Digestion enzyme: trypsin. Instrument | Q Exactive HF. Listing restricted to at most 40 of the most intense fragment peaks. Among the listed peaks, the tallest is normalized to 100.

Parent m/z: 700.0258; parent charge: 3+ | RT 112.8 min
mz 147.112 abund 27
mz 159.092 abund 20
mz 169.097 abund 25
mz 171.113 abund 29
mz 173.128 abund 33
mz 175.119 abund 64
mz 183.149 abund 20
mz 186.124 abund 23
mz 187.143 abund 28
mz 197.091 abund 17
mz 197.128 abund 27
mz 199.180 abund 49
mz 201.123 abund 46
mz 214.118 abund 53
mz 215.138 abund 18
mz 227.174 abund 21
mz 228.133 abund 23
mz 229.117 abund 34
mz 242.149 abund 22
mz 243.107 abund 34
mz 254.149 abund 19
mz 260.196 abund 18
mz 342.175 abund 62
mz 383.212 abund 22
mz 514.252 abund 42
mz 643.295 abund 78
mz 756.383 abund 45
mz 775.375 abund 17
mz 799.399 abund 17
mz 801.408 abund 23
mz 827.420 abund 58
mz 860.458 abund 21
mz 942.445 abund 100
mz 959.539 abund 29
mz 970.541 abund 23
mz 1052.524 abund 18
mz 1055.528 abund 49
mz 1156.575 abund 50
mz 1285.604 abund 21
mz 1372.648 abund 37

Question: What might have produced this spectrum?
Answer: VNQIGSLTETLDAIEMAHR (99%)

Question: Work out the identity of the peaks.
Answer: 171.113 -> int IG; 173.128 -> int SL-CO; 175.119 -> y1; 186.124 -> a2; 187.143 -> int LT-CO; 197.091 -> b2-NH3; 197.128 -> int LT-H2O; 201.123 -> int SL; 214.118 -> b2; 215.138 -> int LT; 229.117 -> int LD; 242.149 -> int QI; 243.107 -> int NQ; 342.175 -> b3; 383.212 -> y3; 514.252 -> y4; 643.295 -> y5; 756.383 -> y6; 827.420 -> y7; 942.445 -> y8; 1055.528 -> y9; 1156.575 -> y10; 1285.604 -> y11

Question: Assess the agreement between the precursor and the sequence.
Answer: Theoretical m/z 700.0248; mass error +1.5 ppm.

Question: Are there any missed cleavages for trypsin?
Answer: None.